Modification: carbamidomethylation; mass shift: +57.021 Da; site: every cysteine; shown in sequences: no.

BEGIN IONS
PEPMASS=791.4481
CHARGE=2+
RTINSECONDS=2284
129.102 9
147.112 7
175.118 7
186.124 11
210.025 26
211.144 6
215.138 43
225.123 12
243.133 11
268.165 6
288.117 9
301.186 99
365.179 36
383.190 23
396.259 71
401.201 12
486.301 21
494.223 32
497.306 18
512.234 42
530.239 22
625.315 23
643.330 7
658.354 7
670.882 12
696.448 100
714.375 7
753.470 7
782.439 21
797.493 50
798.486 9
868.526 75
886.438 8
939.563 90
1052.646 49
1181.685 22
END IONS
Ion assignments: y1 at 147.112, y3 at 301.186, y5 at 486.301, y7 at 696.448, y8 at 797.493, y9 at 868.526, y10 at 939.563, y11 at 1052.646, y12 at 1181.685, b2 at 243.133, b4 at 401.201, b5 at 530.239, b6 at 643.330, b7 at 714.375, b9 at 886.438, y1-H2O at 129.102, y2-H2O at 186.124, b2-H2O at 225.123, b4-H2O at 383.190, b5-H2O at 512.234, b6-H2O at 625.315, a2 at 215.138, p-H2O 2+ at 782.439, internal PL at 211.144, internal PLG at 268.165, internal GTE at 288.117, internal PLGK at 396.259
Candidate peptides:
#1 ELGTELAATPLGKPGK (99%)
PTMs: none
Chemical formula: C70H120N18O23
Theoretical neutral mass: 1580.8774 Da
Precursor mass error: +2.7 ppm
Explained intensity: 85%
Taxon: Amycolatopsis mediterranei
Precursor neutral mass: 1580.882 Da

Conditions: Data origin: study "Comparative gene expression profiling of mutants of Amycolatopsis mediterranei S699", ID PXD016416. Species: Amycolatopsis mediterranei S699. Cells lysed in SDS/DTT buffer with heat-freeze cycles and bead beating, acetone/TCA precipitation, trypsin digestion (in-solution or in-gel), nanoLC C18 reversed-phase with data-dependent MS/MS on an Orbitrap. Experimental condition: material: cells. For digestion, trypsin was used. Which instrument? Q Exactive.